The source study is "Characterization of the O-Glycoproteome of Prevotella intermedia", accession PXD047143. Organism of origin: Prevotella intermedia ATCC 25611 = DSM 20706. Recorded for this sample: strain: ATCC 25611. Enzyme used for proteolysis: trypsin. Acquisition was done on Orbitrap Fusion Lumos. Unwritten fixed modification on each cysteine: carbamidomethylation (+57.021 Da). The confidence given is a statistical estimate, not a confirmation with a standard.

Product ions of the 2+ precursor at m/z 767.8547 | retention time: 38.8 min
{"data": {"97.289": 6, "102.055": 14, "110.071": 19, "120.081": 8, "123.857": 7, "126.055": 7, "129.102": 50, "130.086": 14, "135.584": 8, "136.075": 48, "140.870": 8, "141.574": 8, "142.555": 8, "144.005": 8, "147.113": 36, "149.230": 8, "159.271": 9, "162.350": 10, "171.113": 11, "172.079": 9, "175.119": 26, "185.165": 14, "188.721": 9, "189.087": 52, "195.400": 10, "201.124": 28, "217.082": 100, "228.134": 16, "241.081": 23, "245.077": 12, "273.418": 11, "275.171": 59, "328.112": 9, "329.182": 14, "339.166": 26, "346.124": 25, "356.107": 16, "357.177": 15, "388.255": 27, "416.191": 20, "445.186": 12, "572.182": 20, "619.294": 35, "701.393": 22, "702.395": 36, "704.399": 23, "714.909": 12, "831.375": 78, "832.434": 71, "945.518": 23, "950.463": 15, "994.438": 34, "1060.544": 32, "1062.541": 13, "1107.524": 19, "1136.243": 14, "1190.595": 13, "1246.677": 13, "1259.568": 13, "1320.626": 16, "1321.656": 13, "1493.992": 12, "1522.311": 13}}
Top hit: SEEEDIMNQAIGAK (firm)
Monoisotopic mass: 1533.6981 Da
Precursor error: -2.1 ppm
Cleavages seen: 9 of 13
Observed mass: 1533.695 Da
Fragment matches:
y1: 147.113
y3: 275.171
y4: 388.255
y7: 701.393
y8: 832.434
y9: 945.518
y10: 1060.544
b2: 217.082
b3: 346.124
y1-18: 129.102
y1-17: 130.086
y2-17: 201.124
b3-18: 328.112
b5-18: 572.182
a2: 189.087
MNQA internal: 445.186
immonium E: 102.055